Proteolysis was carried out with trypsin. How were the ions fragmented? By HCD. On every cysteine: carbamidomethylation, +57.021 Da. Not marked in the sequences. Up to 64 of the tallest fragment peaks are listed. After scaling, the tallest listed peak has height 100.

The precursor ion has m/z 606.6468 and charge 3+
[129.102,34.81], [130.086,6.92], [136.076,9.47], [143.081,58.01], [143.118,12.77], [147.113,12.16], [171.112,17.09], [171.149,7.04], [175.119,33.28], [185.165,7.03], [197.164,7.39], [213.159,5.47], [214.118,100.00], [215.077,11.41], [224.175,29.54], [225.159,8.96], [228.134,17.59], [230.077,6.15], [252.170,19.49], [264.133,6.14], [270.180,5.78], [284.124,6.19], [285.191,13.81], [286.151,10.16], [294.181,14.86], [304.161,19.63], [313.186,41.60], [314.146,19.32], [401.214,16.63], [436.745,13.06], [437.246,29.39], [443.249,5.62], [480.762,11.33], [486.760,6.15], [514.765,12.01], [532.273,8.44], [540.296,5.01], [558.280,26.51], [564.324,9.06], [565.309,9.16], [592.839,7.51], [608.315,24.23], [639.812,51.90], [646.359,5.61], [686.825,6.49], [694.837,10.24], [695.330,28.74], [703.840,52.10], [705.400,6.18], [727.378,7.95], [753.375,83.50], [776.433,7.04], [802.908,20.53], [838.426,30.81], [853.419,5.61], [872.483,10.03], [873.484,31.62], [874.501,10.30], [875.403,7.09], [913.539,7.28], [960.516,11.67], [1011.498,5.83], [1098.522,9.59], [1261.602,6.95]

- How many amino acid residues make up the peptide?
  Length: 16 residues.

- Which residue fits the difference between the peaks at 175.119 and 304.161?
  Observed difference: 129.042. Matching residue: glutamate (E). Residue mass: 129.043.

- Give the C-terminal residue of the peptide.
  Residue: arginine (R).

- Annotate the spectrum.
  {"y1 +R": 175.119, "y2 +E": 304.161, "y3 +P": 401.214, "y9++": 514.765, "y10++ +S": 558.280, "y11++ +Y": 639.812, "y12++ +Q": 703.840, "y13++ +V": 753.375, "y14++ +V": 802.908, "y15++ +A": 838.426, "b1 +[Carbamyl]-V": 143.081, "b2 +A": 214.118, "b3 +V": 313.186, "y2-H2O": 286.151, "y7-NH3": 853.419, "y9-NH3": 1011.498, "y10-NH3": 1098.522, "y12-H2O++": 694.837, "y12-NH3++": 695.330, "a3": 285.191, "int(AV-CO)": 143.118, "int(AV)": 171.112, "int(VQ)": 228.134, "int(AVV)": 270.180, "int(GQQ)": 314.146, "Imm-Y": 136.076}

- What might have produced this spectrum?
  [Carbamyl]-VAVVQYSGTGQQRPER
Confidence: 99%
Close rivals: n/a

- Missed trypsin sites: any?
  The peptide contains none.

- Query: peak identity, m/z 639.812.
  The peak at m/z 639.812 comes from y11++, that is, the last 11 residues (YSGTGQQRPER), charge 2+.

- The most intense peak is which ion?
  For m/z 214.118, the assignment is b2: the first 2 residues (VA), charge 1+.